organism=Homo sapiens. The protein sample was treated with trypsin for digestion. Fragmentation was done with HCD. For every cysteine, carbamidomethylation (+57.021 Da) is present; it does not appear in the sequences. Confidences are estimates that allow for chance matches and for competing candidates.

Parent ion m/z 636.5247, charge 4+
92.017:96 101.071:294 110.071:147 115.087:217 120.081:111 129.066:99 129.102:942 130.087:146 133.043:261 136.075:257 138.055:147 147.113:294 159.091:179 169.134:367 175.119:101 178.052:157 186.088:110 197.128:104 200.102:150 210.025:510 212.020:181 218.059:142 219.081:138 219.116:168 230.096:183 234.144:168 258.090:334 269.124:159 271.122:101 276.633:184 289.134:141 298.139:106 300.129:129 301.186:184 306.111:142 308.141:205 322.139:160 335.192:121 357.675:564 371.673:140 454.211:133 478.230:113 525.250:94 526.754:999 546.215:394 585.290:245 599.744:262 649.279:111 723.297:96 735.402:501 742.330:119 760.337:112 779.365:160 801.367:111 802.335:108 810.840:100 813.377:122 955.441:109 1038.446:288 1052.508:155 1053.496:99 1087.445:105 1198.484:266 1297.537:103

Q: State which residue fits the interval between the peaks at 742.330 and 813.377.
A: The separation is 71.047, consistent with alanine (A) at residue mass 71.037.

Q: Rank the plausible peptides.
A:
  CKPCPVAQSAM(ox)VCGSDGHSYTSK, probability 0.99

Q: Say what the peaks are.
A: 101.07 (imm(Q)), 110.07 (imm(H)), 129.10 (y1-H2O), 130.09 (y1-NH3), 133.04 (a1), 136.08 (imm(Y)), 147.11 (y1), 234.14 (y2), 271.12 (b2-H2O), 289.13 (b2), 306.11 (internal SAM(ox)), 322.14 (b5^2+), 335.19 (y3), 371.67 (b6^2+), 454.21 (internal PCPV), 525.25 (internal PCPVA), 546.22 (b4), 585.29 (y5), 599.74 (y11^2+), 649.28 (y12^2+), 742.33 (b6), 779.37 (y7), 813.38 (b7), 1038.45 (y10), 1198.48 (y11), 1297.54 (y12)

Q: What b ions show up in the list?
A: b2, b4, b5, b6 and b7.

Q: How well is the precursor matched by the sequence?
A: Calculated m/z 636.5250 implies an error of -0.5 ppm.

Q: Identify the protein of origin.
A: Testican-1 (SPOCK1, Q08629), residues 136 to 158.